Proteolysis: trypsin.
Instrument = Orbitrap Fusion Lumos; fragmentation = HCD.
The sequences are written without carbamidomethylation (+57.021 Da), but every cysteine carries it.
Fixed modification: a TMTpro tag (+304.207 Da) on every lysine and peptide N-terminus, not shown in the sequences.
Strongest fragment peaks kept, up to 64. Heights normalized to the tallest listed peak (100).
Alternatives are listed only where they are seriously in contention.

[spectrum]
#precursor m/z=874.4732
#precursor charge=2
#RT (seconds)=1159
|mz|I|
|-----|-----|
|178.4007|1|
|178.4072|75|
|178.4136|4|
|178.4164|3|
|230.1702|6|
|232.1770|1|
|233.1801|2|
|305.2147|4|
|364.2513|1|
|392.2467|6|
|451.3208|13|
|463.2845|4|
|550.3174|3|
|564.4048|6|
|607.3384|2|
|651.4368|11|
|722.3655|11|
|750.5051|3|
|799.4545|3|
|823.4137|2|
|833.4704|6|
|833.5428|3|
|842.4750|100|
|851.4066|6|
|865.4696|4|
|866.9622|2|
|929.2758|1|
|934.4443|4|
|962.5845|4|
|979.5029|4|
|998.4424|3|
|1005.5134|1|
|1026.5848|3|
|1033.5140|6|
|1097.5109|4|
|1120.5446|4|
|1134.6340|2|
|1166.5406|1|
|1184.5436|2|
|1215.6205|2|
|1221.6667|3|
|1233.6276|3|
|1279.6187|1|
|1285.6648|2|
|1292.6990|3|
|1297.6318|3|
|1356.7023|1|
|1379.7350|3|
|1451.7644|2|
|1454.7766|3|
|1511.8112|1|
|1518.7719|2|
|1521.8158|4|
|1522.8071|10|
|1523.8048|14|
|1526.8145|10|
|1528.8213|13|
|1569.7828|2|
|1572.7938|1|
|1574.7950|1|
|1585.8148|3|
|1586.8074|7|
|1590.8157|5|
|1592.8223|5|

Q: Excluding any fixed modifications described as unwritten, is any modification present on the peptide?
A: Yes. Modification(s): oxidation on M7.

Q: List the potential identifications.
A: SASGDEM[+15.9949]VSLK, confident, 99%

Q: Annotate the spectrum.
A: 305.21 = whole tag | 364.25 = a1 | 392.25 = b1 | 451.32 = y1 | 463.28 = b2 | 550.32 = b3 | 564.40 = y2 | 607.34 = b4 | 651.44 = y3 | 722.37 = b5 | 750.51 = y4 | 823.41 = a6 | 833.54 = y5-CH4SO | 842.48 = precursor-CH4SO 2+ | 851.41 = b6 | 865.47 = precursor-H2O 2+ | 934.44 = b7-CH4SO | 962.58 = y6-CH4SO | 998.44 = b7 | 1026.58 = y6 | 1033.51 = b8-CH4SO | 1097.51 = b8 | 1120.54 = b9-CH4SO | 1134.63 = y8-CH4SO | 1166.54 = b9-H2O | 1184.54 = b9 | 1221.67 = y9-CH4SO | 1233.63 = b10-CH4SO | 1279.62 = b10-H2O | 1285.66 = y9 | 1292.70 = y10-CH4SO | 1297.63 = b10 | 1356.70 = y10

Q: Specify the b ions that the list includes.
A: b1, b2, b3, b4, b5, b6, b7, b8, b9 and b10.

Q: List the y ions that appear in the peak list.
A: y1, y2, y3, y4, y6, y9 and y10.

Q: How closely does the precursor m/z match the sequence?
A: Theory gives m/z 874.4732; the error is then 0.0 ppm.